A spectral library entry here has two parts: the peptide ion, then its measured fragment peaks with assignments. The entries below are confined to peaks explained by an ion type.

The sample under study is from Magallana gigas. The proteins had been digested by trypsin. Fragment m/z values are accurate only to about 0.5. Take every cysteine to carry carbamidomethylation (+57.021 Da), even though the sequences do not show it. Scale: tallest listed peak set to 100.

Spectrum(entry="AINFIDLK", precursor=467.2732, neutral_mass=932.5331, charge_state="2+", msms=[(157.14, 14, "a2"), (185.15, 19, "b2"), (260.30, 8, "y2"), (299.29, 8, "b3"), (375.40, 15, "y3 or y6^2"), (432.00, 18, "y7^2"), (446.23, 21, "b4"), (458.53, 44, "precursor-18^2"), (488.39, 9, "y4"), (559.27, 7, "b5"), (635.44, 17, "y5"), (656.39, 26, "b6-18"), (674.46, 10, "b6"), (749.45, 100, "y6"), (750.46, 21, "y6+i"), (787.53, 5, "b7")])
Confidence: firm, 99%

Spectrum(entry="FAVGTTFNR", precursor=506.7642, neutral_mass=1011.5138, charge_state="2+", msms=[(191.08, 5, "a2"), (219.13, 11, "b2"), (318.28, 9, "b3"), (388.85, 13, "y7-18^2"), (397.89, 14, "y7^2"), (436.28, 5, "y3"), (497.59, 100, "precursor-18^2"), (537.23, 9, "y4"), (638.39, 8, "y5"), (677.30, 4, "y6-18"), (695.33, 38, "y6"), (696.31, 9, "y6+i"), (794.38, 21, "y7"), (795.36, 5, "y7+i")])
Confidence: firm, 99%

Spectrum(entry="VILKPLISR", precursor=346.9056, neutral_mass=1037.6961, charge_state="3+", msms=[(185.20, 17, "a2"), (213.19, 12, "b2"), (244.27, 3, "y2-18"), (262.24, 2, "y2"), (413.98, 100, "y7^2"), (470.47, 17, "y8^2"), (585.41, 11, "y5"), (586.37, 3, "y5+i")])
Confidence: firm, 99%